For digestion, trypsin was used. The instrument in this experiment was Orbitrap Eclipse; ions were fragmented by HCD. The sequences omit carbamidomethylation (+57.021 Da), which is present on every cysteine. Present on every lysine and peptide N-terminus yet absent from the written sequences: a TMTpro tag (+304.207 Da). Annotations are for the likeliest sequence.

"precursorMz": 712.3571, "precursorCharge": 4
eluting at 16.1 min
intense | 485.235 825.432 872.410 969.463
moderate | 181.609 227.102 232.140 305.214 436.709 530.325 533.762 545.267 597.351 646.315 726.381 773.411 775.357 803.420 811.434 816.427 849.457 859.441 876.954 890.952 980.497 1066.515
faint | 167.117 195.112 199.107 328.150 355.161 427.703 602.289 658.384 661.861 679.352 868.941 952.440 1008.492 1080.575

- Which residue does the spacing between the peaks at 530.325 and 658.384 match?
  The difference is 128.059, which corresponds to glutamine (Q), residue mass 128.059.

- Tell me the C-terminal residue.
  R, that is, arginine.

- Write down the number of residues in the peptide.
  A total of 23 residues.

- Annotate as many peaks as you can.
  - y9^2, 485.24
- y8, 872.41
- b12^2, 825.43
- y9, 969.46
- b4, 773.41
- b10^2, 726.38
- y10^2, 533.76
- b12-H2O^2, 816.43
- y10, 1066.52
- y5, 545.27
- y6, 646.32
- y8^2, 436.71
- b13^2, 890.95
- y2, 232.14
- y7, 775.36
- whole tag, 305.21
- b2, 530.33
- internal EP, 227.10
- internal PT, 199.11
- b9^2, 661.86
- internal PARPQE, 679.35
- internal PQE, 355.16
- internal EPT, 328.15
- internal PP, 195.11
- y8-H2O^2, 427.70
- internal PP-CO, 167.12
- b3, 658.38
- y9-NH3, 952.44
- b7-NH3, 1080.58

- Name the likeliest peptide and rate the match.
  1) PQQDPARPQEPTMPPPETPSEGR [0.99]

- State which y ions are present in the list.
  y2, y5, y6, y7, y8, y9 and y10.

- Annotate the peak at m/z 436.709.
  mz=436.709; ion=y8^2; description=the last 8 residues (PETPSEGR), charge 2+

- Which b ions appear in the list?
  b2, b3, b4, b9, b10, b12 and b13.

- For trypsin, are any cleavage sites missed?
  No site was missed.